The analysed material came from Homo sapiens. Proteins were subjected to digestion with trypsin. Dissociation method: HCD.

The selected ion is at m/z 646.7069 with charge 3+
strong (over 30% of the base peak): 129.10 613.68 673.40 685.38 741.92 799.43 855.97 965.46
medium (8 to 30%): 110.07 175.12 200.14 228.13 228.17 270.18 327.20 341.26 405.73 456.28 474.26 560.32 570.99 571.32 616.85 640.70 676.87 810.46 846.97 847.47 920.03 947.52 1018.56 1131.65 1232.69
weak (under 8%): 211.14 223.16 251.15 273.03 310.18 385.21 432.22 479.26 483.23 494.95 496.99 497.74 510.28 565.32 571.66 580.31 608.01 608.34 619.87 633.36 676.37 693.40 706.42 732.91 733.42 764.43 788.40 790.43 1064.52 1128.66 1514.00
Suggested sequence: VKLDIHTLAHHLKQER, very strong, 99%
PTMs: none
Molecular formula: C86H144N28O23
Calculated mass: 1937.0959 Da
Precursor mass error: +1.5 ppm
Explained intensity: 69%
From protein: GTPase-activating protein and VPS9 domain-containing protein 1 (GAPVD1, Q14C86)
Residues: 2-17
Protein's organism: Homo sapiens
Residues the ladder does not order: Q14-E15
Assignments: 175.12 [y1], 432.22 [y3], 560.32 [y4], 673.40 [y5], 810.46 [y6], 405.73 [y6(2+)], 947.52 [y7], 474.26 [y7(2+)], 1018.56 [y8], 1131.65 [y9], 1232.69 [y10], 616.85 [y10(2+)], 685.38 [y11(2+)], 741.92 [y12(2+)], 799.43 [y13(2+)], 855.97 [y14(2+)], 570.99 [y14(3+)], 920.03 [y15(2+)], 613.68 [y15(3+)], 228.17 [b2], 341.26 [b3], 456.28 [b4], 706.42 [b6], 1128.66 [b10], 633.36 [b11(2+)], 608.34 [y10-NH3(2+)], 676.37 [y11-H2O(2+)], 676.87 [y11-NH3(2+)], 732.91 [y12-H2O(2+)], 790.43 [y13-H2O(2+)], 846.97 [y14-H2O(2+)], 847.47 [y14-NH3(2+)], 211.14 [b2-NH3], 640.70 [prec-H2O(3+)], 223.16 [int IH-CO], 251.15 [int IH], 479.26 [int LDIH], 110.07 [imm. H], 571.32 [y14(3+) iso1], 733.42 [y12-H2O(2+) iso1]